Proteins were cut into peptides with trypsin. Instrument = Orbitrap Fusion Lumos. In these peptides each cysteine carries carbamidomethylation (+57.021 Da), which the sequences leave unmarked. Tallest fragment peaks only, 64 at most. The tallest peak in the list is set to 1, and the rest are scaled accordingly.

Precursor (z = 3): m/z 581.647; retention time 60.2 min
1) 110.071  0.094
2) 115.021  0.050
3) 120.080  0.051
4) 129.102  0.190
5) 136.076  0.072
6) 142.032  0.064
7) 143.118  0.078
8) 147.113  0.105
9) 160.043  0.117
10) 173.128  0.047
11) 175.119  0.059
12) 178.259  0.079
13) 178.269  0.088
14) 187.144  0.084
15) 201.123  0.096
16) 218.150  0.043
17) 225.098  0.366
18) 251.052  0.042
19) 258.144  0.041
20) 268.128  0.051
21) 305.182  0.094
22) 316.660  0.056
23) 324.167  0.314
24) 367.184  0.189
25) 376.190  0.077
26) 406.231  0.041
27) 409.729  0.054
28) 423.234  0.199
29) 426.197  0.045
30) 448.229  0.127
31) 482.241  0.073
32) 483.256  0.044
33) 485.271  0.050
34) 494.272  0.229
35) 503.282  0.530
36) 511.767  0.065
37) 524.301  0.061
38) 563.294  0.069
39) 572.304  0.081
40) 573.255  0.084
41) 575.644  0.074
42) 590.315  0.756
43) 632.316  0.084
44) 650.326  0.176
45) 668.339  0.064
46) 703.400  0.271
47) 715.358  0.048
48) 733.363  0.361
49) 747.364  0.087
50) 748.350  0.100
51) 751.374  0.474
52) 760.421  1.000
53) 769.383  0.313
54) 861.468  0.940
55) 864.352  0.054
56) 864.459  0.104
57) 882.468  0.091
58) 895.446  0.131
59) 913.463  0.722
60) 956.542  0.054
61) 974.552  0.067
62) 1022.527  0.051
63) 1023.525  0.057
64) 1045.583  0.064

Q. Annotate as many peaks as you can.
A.
147.113	y1 +K
218.150	y2 +A
305.182	y3 +S
406.231	y4 +T
503.282	y5 +P
590.315	y6 +S
703.400	y7 +I
760.421	y8 +G
861.468	y9 +T
974.552	y10 +L
225.098	b2 +SH
324.167	b3 +V
423.234	b4 +V
494.272	b5 +A
668.339	b7 +SS
769.383	b8 +T
882.468	b9 +L
129.102	y1-H2O
201.123	y2-NH3
485.271	y5-H2O
572.304	y6-H2O
956.542	y10-H2O
563.294	b6-H2O
650.326	b7-H2O
751.374	b8-H2O
376.190	b8-H2O^2
864.459	b9-H2O
483.256	b10-H2O^2
1022.527	b11-H2O
511.767	b11-H2O^2
575.644	precursor-H2O^3
258.144	internal VAS
110.071	Imm-H
1023.525	b11-H2O M+1

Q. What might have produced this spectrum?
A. SHVVASSTLTGISPTSAK (confident)

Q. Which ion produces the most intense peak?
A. Assignment for m/z 760.421: y8, i.e. the last 8 residues (GISPTSAK), charge 1+.

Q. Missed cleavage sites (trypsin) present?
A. The peptide contains none.

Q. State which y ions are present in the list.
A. y1, y2, y3, y4, y5, y6, y7, y8, y9 and y10.